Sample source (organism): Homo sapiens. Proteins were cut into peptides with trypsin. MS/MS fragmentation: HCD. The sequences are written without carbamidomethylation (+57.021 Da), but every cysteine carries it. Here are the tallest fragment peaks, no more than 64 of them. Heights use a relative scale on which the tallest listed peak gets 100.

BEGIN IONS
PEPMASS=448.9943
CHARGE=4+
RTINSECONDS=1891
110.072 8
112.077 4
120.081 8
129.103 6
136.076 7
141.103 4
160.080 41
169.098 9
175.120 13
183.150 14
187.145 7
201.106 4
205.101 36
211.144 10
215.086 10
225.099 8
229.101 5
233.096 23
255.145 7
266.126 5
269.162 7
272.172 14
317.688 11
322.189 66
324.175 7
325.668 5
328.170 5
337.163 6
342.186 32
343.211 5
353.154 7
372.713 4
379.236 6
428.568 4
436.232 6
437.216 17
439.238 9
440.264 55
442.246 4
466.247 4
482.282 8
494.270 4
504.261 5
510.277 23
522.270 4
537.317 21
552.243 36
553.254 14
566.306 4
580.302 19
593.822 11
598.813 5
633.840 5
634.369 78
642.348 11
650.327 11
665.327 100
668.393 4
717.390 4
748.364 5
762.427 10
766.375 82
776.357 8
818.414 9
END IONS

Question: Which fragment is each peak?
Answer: 110.072 = Imm-H; 175.120 = y1; 201.106 = a2; 229.101 = b2; 255.145 = y2-17; 269.162 = y5(2+); 272.172 = y2; 317.688 = y6(2+); 324.175 = b3-18; 342.186 = b3; 343.211 = y3; 379.236 = internal PLPA; 428.568 = y12(3+); 439.238 = b4; 440.264 = y4; 482.282 = a5; 510.277 = b5; 522.270 = internal PSLSH; 537.317 = y5; 580.302 = b11(2+); 593.822 = y11(2+); 633.840 = y12-17(2+); 634.369 = y6; 642.348 = y12(2+); 650.327 = internal PSLSHQ; 717.390 = y14-18(2+); 762.427 = y7

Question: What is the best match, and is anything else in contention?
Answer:
#1 MPLPAPSLSHQPPPAPR (confidence 0.99)

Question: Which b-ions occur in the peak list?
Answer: b2, b3, b4, b5 and b11.

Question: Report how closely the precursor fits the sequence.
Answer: The expected m/z is 448.9936, making the error +1.5 ppm.